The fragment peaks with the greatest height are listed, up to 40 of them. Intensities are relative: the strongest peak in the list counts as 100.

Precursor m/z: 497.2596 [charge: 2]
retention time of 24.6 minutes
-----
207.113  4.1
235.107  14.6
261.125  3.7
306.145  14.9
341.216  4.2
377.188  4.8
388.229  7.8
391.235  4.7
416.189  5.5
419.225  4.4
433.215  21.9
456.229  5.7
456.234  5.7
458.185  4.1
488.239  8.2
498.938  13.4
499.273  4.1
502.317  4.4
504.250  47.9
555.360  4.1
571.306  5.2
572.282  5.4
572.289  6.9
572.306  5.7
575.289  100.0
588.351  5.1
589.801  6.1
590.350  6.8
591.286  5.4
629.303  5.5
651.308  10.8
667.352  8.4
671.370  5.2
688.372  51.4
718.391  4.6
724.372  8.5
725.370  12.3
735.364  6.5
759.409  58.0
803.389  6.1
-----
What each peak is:
m/z 433.215: y4
m/z 504.250: y5
m/z 575.289: y6
m/z 688.372: y7
m/z 759.409: y8
m/z 235.107: b2
m/z 306.145: b3
m/z 419.225: b4
m/z 416.189: y4-NH3
m/z 207.113: a2
m/z 391.235: a4
Leading candidate: AYAIAASGNR (near certain)
Mods: none
Molecular formula: C42H68N14O14
Precursor error: +0.7 ppm
Bond coverage: 5 of 9
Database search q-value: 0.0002
Stretches of unproven order: A1-Y2, S7-R10

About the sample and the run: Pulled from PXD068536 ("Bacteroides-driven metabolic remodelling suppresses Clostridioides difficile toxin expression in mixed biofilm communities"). The biological source of the sample is Phocaeicola dorei CL02T00C15. Digestion of the proteins employed trypsin. The spectra were recorded on timsTOF Pro.